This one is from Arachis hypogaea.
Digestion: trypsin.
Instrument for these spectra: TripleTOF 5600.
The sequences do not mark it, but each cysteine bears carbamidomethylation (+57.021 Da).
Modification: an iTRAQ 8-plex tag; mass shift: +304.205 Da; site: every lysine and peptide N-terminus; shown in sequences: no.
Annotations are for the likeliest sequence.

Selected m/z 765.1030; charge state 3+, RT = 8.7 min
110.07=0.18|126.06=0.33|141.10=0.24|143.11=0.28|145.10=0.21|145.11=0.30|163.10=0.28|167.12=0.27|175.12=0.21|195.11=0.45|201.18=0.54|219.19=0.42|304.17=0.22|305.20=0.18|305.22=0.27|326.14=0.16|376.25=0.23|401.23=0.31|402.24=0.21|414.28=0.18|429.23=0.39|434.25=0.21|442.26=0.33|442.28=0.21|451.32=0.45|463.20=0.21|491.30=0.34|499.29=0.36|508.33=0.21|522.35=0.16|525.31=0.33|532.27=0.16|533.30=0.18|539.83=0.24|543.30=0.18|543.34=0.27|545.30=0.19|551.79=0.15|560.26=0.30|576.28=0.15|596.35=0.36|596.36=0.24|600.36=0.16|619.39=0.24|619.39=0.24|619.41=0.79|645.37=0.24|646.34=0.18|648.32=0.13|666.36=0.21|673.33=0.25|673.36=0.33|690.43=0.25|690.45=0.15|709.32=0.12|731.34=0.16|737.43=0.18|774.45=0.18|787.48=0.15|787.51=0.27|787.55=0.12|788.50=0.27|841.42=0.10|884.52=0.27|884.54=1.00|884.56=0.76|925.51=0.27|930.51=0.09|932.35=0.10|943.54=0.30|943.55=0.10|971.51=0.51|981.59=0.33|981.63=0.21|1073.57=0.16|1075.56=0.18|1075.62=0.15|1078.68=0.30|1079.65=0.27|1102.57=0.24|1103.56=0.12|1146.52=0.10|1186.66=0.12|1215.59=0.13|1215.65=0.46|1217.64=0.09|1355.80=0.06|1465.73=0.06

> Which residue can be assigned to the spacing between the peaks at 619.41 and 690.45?
The residue mass of alanine (A) is 71.04, which matches the gap of 71.04.

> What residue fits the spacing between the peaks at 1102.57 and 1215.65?
Gap 113.08: leucine or isoleucine (L/I), residue mass 113.08.

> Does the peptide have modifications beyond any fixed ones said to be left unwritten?
The answer is no.

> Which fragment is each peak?
y(1) +K = 451.32 | y(2) +A = 522.35 | y(3) +P = 619.41 | y(4) +A = 690.45 | y(5) +P = 787.51 | y(6) +P = 884.54 | y(7) +P = 981.59 | y(7)++ = 491.30 | y(8) +P = 1078.68 | y(8)++ = 539.83 | b(1) +H = 442.26 | b(4) +TPP = 737.43 | b(7) +PHM = 1102.57 | b(7)++ = 551.79 | b(8) +I = 1215.65 | b(2)-H2O = 525.31 | a(1) = 414.28 | internal-PPPH = 429.23 | internal-PPPHM = 560.26 | immonium H = 110.07 | y(5) isotope = 788.50

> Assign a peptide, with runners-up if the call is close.
* HTPPPHMIPPPPAPAK: 99%

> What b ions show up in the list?
b1, b4, b7 and b8.

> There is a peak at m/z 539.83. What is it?
m/z 539.83 is y(8)++: the last 8 residues (PPPPAPAK), charge 2+.